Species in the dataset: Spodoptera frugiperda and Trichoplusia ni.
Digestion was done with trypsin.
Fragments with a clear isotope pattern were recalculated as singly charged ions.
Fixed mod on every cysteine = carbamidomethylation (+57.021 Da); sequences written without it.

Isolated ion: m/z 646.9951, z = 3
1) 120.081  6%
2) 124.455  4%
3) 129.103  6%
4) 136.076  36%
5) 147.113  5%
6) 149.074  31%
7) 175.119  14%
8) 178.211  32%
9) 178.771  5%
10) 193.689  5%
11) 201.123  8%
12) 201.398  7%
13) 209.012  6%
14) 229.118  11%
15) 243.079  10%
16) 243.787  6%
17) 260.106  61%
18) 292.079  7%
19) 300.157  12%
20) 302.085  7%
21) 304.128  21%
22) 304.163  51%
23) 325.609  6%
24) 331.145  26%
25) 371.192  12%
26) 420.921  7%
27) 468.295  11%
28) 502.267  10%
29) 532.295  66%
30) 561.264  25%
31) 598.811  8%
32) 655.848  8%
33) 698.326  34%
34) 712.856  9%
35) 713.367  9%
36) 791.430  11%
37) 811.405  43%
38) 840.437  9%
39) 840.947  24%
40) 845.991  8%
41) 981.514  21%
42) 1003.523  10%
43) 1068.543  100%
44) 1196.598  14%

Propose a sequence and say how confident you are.
MQAALDLQSGILHAADER
Chance of being right: 99%
Other possibilities: n/a

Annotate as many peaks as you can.
175.119: y1
304.163: y2
561.264: y5
698.326: y6
811.405: y7
981.514: y9
1068.543: y10
1196.598: y11
598.811: y11++
712.856: y13++
840.437: y16++
260.106: b2
331.145: b3
243.079: b2-NH3
201.123: LD-CO internal
229.118: LD internal
300.157: ALD internal
371.192: AALD internal

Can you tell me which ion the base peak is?
You are looking at y10 at m/z 1068.543, which corresponds to the last 10 residues (SGILHAADER), charge 1+.

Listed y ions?
y1, y2, y5, y6, y7, y9, y10, y11, y13 and y16.

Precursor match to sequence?
The computed m/z is 646.9949; the error is therefore +0.3 ppm.

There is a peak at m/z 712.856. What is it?
The signal at m/z 712.856 corresponds to y13++, namely the last 13 residues (DLQSGILHAADER), charge 2+.